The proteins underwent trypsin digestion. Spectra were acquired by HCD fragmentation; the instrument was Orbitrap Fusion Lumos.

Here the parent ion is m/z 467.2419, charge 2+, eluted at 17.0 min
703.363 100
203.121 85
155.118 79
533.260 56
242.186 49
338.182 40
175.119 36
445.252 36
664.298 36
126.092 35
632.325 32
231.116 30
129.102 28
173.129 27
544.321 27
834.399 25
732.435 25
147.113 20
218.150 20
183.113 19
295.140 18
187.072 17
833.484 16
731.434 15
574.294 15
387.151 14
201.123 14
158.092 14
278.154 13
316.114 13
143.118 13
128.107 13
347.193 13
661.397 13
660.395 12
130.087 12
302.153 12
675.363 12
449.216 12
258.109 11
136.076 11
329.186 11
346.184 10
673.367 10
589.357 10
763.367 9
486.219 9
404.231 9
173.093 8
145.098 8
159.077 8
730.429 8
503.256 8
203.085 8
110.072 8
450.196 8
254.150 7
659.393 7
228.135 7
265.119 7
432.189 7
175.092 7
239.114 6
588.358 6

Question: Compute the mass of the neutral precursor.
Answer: It is 932.469 Da, since (m/z − 1.00728) × 2 gives that value.

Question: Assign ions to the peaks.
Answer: 147.113 (y1 +K), 218.150 (y2 +A), 347.193 (y3 +E), 533.260 (y5 +GE), 632.325 (y6 +V), 703.363 (y7 +A), 834.399 (y8 +M), 231.116 (b2 +VM), 302.153 (b3 +A), 129.102 (y1-H2O), 130.087 (y1-NH3), 201.123 (y2-NH3), 329.186 (y3-H2O), 203.121 (a2), 228.135 (int(AVG)), 316.114 (int(GEE)), 387.151 (int(GEEA))

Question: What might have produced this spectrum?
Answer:
1. VMAVGEEAK | 0.99

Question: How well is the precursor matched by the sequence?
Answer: Using the theoretical m/z of 467.2391, one obtains an error of +5.9 ppm.